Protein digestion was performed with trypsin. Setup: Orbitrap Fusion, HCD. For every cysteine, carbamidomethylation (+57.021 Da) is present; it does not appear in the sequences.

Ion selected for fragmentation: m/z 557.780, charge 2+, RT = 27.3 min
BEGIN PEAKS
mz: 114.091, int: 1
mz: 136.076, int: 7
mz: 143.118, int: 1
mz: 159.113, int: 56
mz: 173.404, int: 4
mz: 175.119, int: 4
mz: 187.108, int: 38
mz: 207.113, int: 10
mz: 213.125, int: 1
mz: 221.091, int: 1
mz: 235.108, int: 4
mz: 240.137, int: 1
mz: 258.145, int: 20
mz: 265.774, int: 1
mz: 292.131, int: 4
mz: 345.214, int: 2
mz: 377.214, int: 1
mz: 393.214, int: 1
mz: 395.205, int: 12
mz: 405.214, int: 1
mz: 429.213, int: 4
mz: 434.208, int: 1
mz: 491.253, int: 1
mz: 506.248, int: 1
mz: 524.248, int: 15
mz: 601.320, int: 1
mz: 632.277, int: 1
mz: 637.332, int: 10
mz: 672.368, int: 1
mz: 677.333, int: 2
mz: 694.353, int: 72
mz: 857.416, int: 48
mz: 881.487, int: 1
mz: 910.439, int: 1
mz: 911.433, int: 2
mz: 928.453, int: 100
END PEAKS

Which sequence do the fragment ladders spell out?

Neutral precursor mass: 1113.545 Da, from m/z 557.780 at charge 2+.

y series (read from the C-terminus; start 19.018, water plus a proton):
y1 175.119: +156.101 = R
y3 395.205: +220.086 = a gap that fits G + Y (order open)
y4 524.248: +129.043 = E
y5 637.332: +113.084 = L/I
y6 694.353: +57.021 = G
y7 857.416: +163.063 = Y
y8 928.453: +71.037 = A
MH+ - last y ion: 186.10 = a gap that fits S + V (order open)

Beginning at a proton (1.007), read the b ions from the N-terminus:
b2 187.108: +186.101 = a gap that fits S + V (order open)
b3 258.145: +71.037 = A

Combined: [186.101]AYGLE[220.086]R. These steps give only the mass of each gap. L stands for leucine or isoleucine, which have the same mass.

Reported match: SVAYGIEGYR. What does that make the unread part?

SV accounts for the 186.101 gap (calc. 186.100).
GY accounts for the 220.086 gap (calc. 220.085).
The peptide's calculated mass is 1113.545 Da.

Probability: 99%
What each peak is:
928.453	y8
694.353	y6
159.113	a2
857.416	y7
187.108	b2
258.145	b3
524.248	y4
395.205	y3
207.113	int(AY-CO)
637.332	y5
136.076	Y immonium
235.108	int(AY)
292.131	int(AYG)
175.119	y1
429.213	y7^2+
911.433	y8-NH3
677.333	y6-NH3
910.439	y8-H2O
240.137	b3-H2O
405.214	int(AYGI)
221.091	int(YG)